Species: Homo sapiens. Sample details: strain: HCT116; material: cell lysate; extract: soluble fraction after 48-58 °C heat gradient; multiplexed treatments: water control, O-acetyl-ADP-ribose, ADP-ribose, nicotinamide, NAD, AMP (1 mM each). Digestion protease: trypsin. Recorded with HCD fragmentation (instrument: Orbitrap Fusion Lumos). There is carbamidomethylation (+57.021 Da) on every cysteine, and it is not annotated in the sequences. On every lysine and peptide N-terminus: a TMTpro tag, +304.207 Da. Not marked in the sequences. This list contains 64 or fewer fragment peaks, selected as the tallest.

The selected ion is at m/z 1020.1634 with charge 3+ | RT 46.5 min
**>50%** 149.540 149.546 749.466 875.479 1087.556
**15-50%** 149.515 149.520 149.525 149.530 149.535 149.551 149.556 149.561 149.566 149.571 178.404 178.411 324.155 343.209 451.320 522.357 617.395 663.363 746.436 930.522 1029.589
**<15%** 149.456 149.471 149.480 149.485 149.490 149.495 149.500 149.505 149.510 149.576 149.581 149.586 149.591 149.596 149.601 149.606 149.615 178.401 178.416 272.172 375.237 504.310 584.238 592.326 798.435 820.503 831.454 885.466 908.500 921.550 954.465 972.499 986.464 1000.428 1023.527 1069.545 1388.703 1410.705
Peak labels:
1087.556,b7
875.479,b5
451.320,y1
522.357,y2
746.436,b4
324.155,internal-PPE
617.395,b3
954.465,y15-CH4SO++
986.464,y15++
504.310,b2
972.499,y6
584.238,internal-PPEME
1069.545,b7-H2O
1023.527,y7-CH4SO
908.500,y6-CH4SO
885.466,y5
798.435,y4
1410.705,b10
Proposed sequence: AQIEEPDPPEMETSLDSSEM[Oxidation]AK
Confidence: firm, 99%
Modifications: oxidation on M20
Chemical formula: C116[13C]14H210N26[15N]4O49S2
Calculated mass: 3057.4655 Da
Precursor mass error: +0.9 ppm
Explained intensity: 28%
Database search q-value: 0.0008
Protein match: Remodeling and spacing factor 1 (RSF1, Q96T23)
Protein's organism: Homo sapiens
Stretches of unproven order: A1-Q2, P6-D7, P8-E10, M11-D16, E19-M20